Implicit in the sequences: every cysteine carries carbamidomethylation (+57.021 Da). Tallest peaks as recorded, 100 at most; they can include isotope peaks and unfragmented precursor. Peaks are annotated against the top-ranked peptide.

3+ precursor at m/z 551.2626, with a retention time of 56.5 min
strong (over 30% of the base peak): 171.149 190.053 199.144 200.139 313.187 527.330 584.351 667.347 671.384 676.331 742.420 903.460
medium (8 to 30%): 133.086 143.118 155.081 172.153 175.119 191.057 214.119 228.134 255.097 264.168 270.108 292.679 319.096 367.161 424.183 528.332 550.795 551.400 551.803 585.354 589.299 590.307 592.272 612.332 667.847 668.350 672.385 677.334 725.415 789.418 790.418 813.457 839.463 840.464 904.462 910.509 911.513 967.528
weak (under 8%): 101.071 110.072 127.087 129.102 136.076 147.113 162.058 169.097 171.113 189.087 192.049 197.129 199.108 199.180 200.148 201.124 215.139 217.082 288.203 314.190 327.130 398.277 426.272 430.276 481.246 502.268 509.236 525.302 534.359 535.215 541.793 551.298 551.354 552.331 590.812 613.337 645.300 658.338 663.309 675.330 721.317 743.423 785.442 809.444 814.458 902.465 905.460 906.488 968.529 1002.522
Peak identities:
175.12  y1 +R
288.20  y2 +I
430.28  y4 +AA
527.33  y5 +P
264.17  y5²⁺
584.35  y6 +G
292.68  y6²⁺
671.38  y7 +S
742.42  y8 +A
813.46  y9 +A
910.51  y10 +P
967.53  y11 +G
667.35  y15²⁺
190.05  b1 +[+42.0106]-M[+15.9949]
319.10  b2 +E
658.34  y15-H2O²⁺
255.10  b2-CH4SO
162.06  a1
270.11  internal GPD
327.13  internal GPDG
367.16  internal PGPD
424.18  internal PGPDG
509.24  internal PDGPAA
191.06  b1+i
528.33  y5+i
585.35  y6+i
667.85  y15²⁺+i
668.35  y15²⁺+2i
672.39  y7+i
743.42  y8+i
814.46  y9+i
911.51  y10+i
968.53  y11+i
Suggested sequence: [+42.0106]-M[+15.9949]EPGPDGPAASGPAAIR
P(correct): 0.99
Mods: acetylation on the N-terminus and oxidation on M1 | Elemental formula: C69H110N20O25S | Mass error: -0.7 ppm | Matched intensity: 40% | Backbone bonds with an ion: 12 of 16 | Protein match: Spermidine synthase (SRM, P19623) | Neutral mass: 1650.766 Da

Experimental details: Sample: Homo sapiens. Sample conditions: strain: Kit225; material: T-cells; silac mix: unstimulated (light), IL-2 5 min (medium), IL-15 5 min (heavy); method: triple SILAC, Q Exactive; extract: phosphotyrosine immunoprecipitation. Cleaved with trypsin. The fragments were produced by HCD.